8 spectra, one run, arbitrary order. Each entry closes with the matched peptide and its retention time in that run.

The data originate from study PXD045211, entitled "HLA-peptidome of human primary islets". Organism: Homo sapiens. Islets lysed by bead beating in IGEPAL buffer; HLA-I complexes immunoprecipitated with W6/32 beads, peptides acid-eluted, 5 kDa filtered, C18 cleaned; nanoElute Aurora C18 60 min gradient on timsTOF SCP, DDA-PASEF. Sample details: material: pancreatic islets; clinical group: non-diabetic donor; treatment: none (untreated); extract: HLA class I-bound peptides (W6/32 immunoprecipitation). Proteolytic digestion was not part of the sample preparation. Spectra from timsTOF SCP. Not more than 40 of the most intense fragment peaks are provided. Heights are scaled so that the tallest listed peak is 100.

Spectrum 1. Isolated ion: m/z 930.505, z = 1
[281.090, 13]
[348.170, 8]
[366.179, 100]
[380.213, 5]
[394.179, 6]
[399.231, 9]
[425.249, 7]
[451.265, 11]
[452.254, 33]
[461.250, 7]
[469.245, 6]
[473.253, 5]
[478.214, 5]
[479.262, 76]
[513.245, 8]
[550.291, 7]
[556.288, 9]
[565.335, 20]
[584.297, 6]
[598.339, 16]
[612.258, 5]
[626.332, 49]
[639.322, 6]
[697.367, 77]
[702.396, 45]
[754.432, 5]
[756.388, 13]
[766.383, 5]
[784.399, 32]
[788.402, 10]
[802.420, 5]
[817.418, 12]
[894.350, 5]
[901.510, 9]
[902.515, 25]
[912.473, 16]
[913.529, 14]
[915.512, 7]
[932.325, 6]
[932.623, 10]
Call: IDHIFASK
Certainty: confident, 99%
Next best: none
Identified fragments: b(3) (366.179), a(4) (451.265), y(4) (452.254), b(4)-H2O (461.250), b(4) (479.262), int(DHIF) (513.245), y(5) (565.335), a(5) (598.339), b(5) (626.332), b(6) (697.367), y(6) (702.396), b(7)-H2O (766.383), b(7) (784.399), y(7) (817.418)
RT: 40.2 min

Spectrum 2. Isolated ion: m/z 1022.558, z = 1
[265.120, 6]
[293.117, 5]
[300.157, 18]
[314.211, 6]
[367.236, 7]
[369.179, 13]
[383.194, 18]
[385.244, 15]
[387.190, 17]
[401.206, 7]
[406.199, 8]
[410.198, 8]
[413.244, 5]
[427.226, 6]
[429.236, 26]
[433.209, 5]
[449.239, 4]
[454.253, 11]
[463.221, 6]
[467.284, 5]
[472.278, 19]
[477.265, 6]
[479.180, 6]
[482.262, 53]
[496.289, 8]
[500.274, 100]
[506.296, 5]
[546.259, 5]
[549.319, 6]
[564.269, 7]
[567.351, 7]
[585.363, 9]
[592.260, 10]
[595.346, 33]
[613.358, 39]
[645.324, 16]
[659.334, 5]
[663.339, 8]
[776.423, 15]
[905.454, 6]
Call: TVLDAIYEV
Certainty: confident, 99%
Next best: none
Identified fragments: int(YE-CO) (265.120), int(YE) (293.117), int(LDA) (300.157), b(3) (314.211), int(IYE) (406.199), y(3) (410.198), int(LDAI) (413.244), b(4) (429.236), int(DAIY) (463.221), a(5) (472.278), b(5)-H2O (482.262), b(5) (500.274), a(6) (585.363), b(6)-H2O (595.346), b(6) (613.358), b(7) (776.423)
RT: 62.9 min

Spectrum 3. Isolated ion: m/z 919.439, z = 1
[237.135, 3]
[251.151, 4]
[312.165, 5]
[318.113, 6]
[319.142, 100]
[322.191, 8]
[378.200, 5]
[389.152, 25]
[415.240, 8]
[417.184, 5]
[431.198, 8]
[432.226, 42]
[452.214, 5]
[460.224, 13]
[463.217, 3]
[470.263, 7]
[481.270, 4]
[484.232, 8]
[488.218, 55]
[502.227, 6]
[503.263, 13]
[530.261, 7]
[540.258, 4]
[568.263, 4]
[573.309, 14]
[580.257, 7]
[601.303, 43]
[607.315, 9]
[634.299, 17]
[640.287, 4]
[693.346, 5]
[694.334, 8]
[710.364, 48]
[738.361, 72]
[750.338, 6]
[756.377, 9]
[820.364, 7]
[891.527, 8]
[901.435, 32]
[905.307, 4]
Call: VADMALHY
Certainty: confident, 99%
Next best: none
Identified fragments: int(LH) (251.151), int(ADM) (318.113), y(2) (319.142), int(ALH) (322.191), int(ADMA) (389.152), b(4) (417.184), int(DMAL) (431.198), y(3) (432.226), a(5) (460.224), b(5) (488.218), y(4) (503.263), a(6) (573.309), b(6) (601.303), y(5) (634.299), a(7) (710.364), b(7) (738.361), y(7) (820.364), precursor-H2O (901.435)
RT: 27.8 min

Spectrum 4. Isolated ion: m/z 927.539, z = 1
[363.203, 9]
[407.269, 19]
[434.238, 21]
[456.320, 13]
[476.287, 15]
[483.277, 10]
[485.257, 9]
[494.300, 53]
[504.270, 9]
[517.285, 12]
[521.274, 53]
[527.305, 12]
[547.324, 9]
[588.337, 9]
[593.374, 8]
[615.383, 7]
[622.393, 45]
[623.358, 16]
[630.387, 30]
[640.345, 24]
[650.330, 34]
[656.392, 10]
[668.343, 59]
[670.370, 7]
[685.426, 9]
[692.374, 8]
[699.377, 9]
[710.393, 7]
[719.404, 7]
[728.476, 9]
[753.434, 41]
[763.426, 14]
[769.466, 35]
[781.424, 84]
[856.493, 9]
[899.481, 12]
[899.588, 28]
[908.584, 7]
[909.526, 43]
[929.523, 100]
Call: ASFKSFLK
Certainty: confident, 99%
Next best: none
Identified fragments: int(SFK) (363.203), y(3) (407.269), b(4) (434.238), y(4)-H2O (476.287), y(4) (494.300), b(5) (521.274), y(5) (622.393), a(6) (640.345), b(6)-H2O (650.330), b(6) (668.343), a(7) (753.434), b(7)-H2O (763.426), y(6) (769.466), b(7) (781.424), y(7) (856.493), precursor-H2O (909.526)
RT: 42.0 min

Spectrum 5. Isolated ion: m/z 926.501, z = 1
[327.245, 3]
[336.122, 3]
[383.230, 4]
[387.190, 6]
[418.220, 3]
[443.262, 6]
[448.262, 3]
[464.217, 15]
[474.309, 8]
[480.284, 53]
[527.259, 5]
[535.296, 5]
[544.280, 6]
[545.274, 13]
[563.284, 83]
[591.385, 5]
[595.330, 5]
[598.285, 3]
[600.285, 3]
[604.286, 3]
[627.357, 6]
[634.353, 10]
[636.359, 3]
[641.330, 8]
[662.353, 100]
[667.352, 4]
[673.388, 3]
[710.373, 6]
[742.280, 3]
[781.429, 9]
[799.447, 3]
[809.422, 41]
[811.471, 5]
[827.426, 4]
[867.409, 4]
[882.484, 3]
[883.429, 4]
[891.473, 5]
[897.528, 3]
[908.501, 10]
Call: DGYKVVFV
Certainty: confident, 99%
Next best: none
Identified fragments: int(KVV) (327.245), b(3) (336.122), int(GYKV) (448.262), b(4) (464.217), int(KVVF) (474.309), a(5) (535.296), b(5)-H2O (545.274), b(5) (563.284), y(5) (591.385), a(6) (634.353), b(6) (662.353), a(7) (781.429), b(7) (809.422), y(7) (811.471), precursor-H2O (908.501)
RT: 48.5 min

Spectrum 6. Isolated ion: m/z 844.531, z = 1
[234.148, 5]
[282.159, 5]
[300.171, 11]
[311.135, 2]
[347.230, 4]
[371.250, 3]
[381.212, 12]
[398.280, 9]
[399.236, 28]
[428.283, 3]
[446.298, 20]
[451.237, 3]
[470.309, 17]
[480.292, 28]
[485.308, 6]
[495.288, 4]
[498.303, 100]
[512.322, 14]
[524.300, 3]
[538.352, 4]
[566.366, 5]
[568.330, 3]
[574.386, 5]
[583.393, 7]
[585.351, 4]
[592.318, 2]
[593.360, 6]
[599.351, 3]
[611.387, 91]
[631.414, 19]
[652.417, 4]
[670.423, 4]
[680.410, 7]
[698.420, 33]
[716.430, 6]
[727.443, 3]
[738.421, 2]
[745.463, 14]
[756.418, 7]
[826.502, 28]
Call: VNGKVLSK
Certainty: confident, 99%
Next best: none
Identified fragments: y(2) (234.148), int(NGK) (300.171), y(3) (347.230), int(GKVL) (398.280), b(4) (399.236), y(4)-H2O (428.283), y(4) (446.298), a(5) (470.309), b(5)-H2O (480.292), b(5) (498.303), y(5) (574.386), a(6) (583.393), b(6) (611.387), y(6) (631.414), a(7) (670.423), b(7)-H2O (680.410), b(7) (698.420), y(7)-H2O (727.443), y(7) (745.463)
RT: 5.7 min

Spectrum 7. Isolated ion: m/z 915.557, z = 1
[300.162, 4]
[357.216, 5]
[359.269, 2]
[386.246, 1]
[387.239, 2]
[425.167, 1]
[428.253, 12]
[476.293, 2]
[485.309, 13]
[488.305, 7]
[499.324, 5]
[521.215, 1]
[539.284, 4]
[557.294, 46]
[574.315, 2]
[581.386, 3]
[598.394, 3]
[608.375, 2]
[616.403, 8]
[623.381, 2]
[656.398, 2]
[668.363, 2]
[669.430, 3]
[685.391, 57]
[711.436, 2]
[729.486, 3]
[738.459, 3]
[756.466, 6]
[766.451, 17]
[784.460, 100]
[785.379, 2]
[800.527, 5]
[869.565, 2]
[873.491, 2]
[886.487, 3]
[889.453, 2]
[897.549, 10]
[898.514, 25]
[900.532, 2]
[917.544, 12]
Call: DALKEKVI
Certainty: confident, 99%
Next best: none
Identified fragments: b(3) (300.162), int(EKV) (357.216), y(3) (359.269), int(KEK) (386.246), b(4) (428.253), int(KEKV) (485.309), y(4) (488.305), int(LKEK) (499.324), b(5)-H2O (539.284), b(5) (557.294), y(5)-H2O (598.394), y(5) (616.403), b(6)-NH3 (668.363), b(6) (685.391), y(6) (729.486), a(7) (756.466), b(7)-H2O (766.451), b(7) (784.460), y(7) (800.527), precursor-H2O (897.549), precursor-NH3 (898.514)
RT: 23.0 min

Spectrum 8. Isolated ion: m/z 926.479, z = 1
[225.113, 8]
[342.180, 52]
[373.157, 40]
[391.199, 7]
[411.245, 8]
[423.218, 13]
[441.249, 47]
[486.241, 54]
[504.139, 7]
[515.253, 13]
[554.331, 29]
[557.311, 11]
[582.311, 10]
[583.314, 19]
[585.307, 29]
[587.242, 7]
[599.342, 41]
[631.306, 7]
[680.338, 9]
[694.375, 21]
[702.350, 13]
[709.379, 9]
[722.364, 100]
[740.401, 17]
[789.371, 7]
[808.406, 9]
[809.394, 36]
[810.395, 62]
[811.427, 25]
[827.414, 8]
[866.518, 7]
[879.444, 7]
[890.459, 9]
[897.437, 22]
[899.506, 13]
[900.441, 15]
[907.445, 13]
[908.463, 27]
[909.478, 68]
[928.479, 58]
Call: DAWLVHSV
Certainty: confident, 99%
Next best: none
Identified fragments: y(3) (342.180), b(3) (373.157), y(4) (441.249), b(4) (486.241), y(5) (554.331), a(5) (557.311), b(5) (585.307), a(6) (694.375), b(6) (722.364), y(6) (740.401), b(7) (809.394), precursor-H2O (908.463)
RT: 46.2 min